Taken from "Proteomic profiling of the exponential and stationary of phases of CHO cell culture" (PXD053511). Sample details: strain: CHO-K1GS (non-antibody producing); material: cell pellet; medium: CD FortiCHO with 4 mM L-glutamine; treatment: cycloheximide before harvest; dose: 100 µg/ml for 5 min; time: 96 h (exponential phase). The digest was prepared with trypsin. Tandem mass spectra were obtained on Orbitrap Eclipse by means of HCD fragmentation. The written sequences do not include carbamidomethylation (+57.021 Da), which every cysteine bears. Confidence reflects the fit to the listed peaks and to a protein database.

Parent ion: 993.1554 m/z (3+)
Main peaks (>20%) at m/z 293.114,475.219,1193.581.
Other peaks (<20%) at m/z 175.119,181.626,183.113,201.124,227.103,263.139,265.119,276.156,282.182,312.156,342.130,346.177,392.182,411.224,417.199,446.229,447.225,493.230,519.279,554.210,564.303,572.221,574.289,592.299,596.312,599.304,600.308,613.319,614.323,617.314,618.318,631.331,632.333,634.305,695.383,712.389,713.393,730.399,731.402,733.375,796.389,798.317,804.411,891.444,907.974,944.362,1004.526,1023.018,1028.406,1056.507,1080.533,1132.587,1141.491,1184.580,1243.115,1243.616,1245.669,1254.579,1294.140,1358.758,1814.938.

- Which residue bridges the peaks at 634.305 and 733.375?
  The two peaks differ by 99.070; this matches valine (V), residue mass 99.068.

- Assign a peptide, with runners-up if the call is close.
  YEVTVPEDTEPETEILQISAVDKDEK (firm, 99%)

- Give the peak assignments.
  internal VT-H2O = 183.113; internal VT = 201.124; internal PE = 227.103; a2 = 265.119; y2 = 276.156; b2 = 293.114; internal PED = 342.130; b3 = 392.182; y8^2 = 446.229; b4-H2O = 475.219; b4 = 493.230; y4 = 519.279; a5 = 564.303; internal PEDTE = 572.221; b5-H2O = 574.289; b5 = 592.299; y5 = 634.305; y6 = 733.375; y7 = 804.411; y8 = 891.444; y16^2 = 907.974; y9 = 1004.526; y18^2 = 1023.018; y19^2 = 1080.533; y10 = 1132.587; y21-H2O^2 = 1184.580; y21^2 = 1193.581; y22^2 = 1243.115; y22^2 13C = 1243.616; y11 = 1245.669; b23^2 = 1294.140; y12 = 1358.758; y16 = 1814.938

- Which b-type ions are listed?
  b2, b3, b4, b5 and b23.

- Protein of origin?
  FAT atypical cadherin 1 (Fat1, A0A8C2MWG9), residues 1462 to 1487.

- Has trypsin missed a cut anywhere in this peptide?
  Yes, 1; the enzyme did not cut after K23.

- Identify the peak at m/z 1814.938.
  That's y16 at m/z 1814.938, in other words the last 16 residues (PETEILQISAVDKDEK), charge 1+.